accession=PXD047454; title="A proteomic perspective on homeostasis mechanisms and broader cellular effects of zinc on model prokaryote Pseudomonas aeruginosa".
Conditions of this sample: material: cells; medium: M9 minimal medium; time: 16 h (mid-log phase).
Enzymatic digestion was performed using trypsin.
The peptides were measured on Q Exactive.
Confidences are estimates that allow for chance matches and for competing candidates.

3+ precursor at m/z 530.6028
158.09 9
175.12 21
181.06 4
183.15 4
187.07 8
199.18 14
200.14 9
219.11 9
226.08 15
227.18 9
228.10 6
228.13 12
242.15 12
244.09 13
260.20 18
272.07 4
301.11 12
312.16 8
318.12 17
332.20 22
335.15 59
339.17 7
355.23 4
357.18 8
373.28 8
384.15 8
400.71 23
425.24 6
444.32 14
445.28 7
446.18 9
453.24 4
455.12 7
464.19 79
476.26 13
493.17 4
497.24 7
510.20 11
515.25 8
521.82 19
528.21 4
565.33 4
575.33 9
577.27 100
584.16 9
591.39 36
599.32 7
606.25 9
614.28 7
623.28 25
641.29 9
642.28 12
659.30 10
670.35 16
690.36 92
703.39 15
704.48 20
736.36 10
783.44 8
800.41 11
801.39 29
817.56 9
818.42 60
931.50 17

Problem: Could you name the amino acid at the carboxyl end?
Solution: Residue: arginine (R).

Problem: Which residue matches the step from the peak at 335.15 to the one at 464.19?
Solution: Gap: 129.04 | Match: glutamate (E) | Residue mass: 129.04

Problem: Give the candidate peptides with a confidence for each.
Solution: GSTGENLLQLLEC[Carbamidomethyl]R - 99%

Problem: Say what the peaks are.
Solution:
* 158.09 = y1-NH3
* 175.12 = y1
* 187.07 = int(GE)
* 199.18 = int(LL-CO)
* 200.14 = int(NL-CO)
* 227.18 = int(LL)
* 228.10 = b3-H2O
* 228.13 = int(NL)
* 242.15 = int(LQ)
* 301.11 = int(GEN)
* 318.12 = y2-NH3
* 335.15 = y2
* 355.23 = int(LLQ)
* 400.71 = y6-H2O 2+
* 446.18 = y3-H2O
* 464.19 = y3
* 577.27 = y4
* 641.29 = b7-H2O
* 642.28 = b7-NH3
* 659.30 = b7
* 690.36 = y5
* 800.41 = y6-H2O
* 801.39 = y6-NH3
* 818.42 = y6
* 931.50 = y7
Likely co-fragmented peptide: QDIIFALLK [z=2] - b2 244.09, y2 260.20, b3 357.18, y3 373.28, y4 444.32, y5 591.39, y7 817.56